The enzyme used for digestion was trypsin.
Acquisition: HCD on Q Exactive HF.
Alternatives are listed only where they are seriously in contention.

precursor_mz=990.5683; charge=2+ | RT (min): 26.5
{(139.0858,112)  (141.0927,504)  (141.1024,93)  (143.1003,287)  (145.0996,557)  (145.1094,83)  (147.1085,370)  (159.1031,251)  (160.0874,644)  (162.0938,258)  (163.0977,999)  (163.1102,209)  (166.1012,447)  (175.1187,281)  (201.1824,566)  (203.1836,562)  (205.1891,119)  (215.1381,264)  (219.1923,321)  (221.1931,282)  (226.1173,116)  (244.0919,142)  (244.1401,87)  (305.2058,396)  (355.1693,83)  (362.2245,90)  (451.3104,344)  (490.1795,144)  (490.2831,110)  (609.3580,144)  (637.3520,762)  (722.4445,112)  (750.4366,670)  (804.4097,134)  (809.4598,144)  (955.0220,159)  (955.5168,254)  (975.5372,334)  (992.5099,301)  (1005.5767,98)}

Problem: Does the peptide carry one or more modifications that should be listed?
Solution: Yes. Mods: an iTRAQ 8-plex tag on the N-terminus and an iTRAQ 8-plex tag on K13.

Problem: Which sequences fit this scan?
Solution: (itraq8)-GQFIPQPVAGTEK(itraq8), 0.99

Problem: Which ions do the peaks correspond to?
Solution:
b3 637.35
b4 750.44
intact tag 305.21
y1 451.31
b6 975.54
a3 609.36
y5 809.46
a4 722.44
b2 490.28
y7 1005.58
b1 362.22

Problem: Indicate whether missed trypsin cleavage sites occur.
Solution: Zero.

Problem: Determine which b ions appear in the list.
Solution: b1, b2, b3, b4 and b6.

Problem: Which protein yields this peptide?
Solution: NADH-dependent glutamate synthase small subunit (gltD, B0JUC4), residues 396 to 408.

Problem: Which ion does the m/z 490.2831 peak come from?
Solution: At m/z 490.2831: b2, corresponding to the first 2 residues (GQ), charge 1+.